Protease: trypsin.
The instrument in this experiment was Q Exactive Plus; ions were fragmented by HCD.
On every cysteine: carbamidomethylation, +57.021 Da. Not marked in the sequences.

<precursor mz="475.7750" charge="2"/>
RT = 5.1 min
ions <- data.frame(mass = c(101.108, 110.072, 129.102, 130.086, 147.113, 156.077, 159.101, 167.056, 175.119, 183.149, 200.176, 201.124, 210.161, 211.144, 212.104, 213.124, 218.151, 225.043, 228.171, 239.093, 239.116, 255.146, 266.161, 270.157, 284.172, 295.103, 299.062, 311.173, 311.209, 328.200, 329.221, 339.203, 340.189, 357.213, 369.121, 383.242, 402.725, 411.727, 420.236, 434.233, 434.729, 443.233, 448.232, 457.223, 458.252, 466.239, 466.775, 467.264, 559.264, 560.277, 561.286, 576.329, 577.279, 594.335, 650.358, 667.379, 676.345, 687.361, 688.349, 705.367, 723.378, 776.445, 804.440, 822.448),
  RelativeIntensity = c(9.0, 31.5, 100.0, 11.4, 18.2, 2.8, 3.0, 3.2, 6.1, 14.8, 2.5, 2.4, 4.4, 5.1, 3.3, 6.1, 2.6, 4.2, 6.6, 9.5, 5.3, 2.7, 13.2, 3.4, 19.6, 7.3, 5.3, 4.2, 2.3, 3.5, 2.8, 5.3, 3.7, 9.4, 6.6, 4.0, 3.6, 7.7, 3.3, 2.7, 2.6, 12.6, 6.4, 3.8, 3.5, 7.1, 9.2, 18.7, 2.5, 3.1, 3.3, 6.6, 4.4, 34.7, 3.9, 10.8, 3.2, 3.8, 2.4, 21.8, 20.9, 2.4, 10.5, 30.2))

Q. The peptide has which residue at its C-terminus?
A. That is lysine (K).

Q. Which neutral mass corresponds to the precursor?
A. Mass (neutral) 949.535 Da, computed as (m/z − 1.00728) × 2.

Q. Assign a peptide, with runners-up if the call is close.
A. KVEPNVHK (0.99)

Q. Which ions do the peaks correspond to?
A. 101.11: a1 | 110.07: H immonium | 129.10: y1-H2O | 130.09: y1-NH3 | 147.11: y1 | 200.18: a2 | 210.16: b2-H2O | 211.14: b2-NH3 | 212.10: PN internal | 228.17: b2 | 266.16: y2-H2O | 284.17: y2 | 311.17: PNV internal | 329.22: a3 | 339.20: b3-H2O | 340.19: b3-NH3 | 357.21: b3 | 383.24: y3 | 402.73: b7 2+ | 411.73: y7 2+ | 448.23: PNVH internal | 466.78: p-H2O 2+ | 467.26: p-NH3 2+ | 594.34: y5 | 667.38: b6 | 705.37: y6-H2O | 723.38: y6 | 776.45: a7 | 804.44: b7 | 822.45: y7